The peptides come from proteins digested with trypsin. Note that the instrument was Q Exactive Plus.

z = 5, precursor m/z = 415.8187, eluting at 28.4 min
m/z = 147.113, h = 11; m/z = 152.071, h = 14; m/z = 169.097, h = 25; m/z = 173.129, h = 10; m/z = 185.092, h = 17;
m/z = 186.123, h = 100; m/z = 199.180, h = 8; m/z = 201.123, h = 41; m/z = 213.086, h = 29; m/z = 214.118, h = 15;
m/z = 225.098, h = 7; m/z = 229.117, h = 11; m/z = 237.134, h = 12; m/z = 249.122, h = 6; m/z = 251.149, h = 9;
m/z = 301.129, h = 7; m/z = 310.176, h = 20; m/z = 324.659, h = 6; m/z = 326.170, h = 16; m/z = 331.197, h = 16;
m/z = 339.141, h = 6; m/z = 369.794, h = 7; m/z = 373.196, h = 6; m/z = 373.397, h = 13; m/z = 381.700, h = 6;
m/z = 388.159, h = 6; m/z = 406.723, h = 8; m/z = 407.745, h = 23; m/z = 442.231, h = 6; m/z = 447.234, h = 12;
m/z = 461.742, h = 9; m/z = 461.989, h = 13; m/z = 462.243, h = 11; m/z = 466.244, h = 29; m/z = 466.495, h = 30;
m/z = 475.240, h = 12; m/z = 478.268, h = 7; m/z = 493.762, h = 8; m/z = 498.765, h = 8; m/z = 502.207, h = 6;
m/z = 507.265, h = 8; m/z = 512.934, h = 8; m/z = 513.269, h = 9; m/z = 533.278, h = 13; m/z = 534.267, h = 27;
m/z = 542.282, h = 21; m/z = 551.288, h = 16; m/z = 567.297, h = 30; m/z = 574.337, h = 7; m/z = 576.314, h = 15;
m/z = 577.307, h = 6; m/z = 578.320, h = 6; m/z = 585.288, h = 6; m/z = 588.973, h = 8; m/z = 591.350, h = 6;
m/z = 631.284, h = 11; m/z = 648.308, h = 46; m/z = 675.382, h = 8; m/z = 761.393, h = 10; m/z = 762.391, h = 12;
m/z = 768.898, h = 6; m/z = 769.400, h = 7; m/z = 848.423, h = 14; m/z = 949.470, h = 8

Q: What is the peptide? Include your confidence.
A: NVPDILHVHTTSINSHYK, probability 99%

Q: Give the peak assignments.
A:
ion	m/z
a_2	186.123
y_5	648.308
y_4	534.267
y_2	310.176
int. PDI	326.170
int. PDILH	576.314
b_2	214.118
y_7	848.423
y_16^5 isotope	373.397
y_3	447.234
y_8++	475.240
y_1	147.113
y_5-NH3	631.284
y_6	761.393
y_13+++ isotope	513.269
y_13+++	512.934
y_8	949.470
y_15+++	588.973
int. PDILHV	675.382
y_13++ isotope	769.400
int. NSH	339.141
int. NSHY	502.207
y_13++	768.898
y_5++	324.659
y_16^5	373.196
y_10-H2O++	585.288
int. SHY	388.159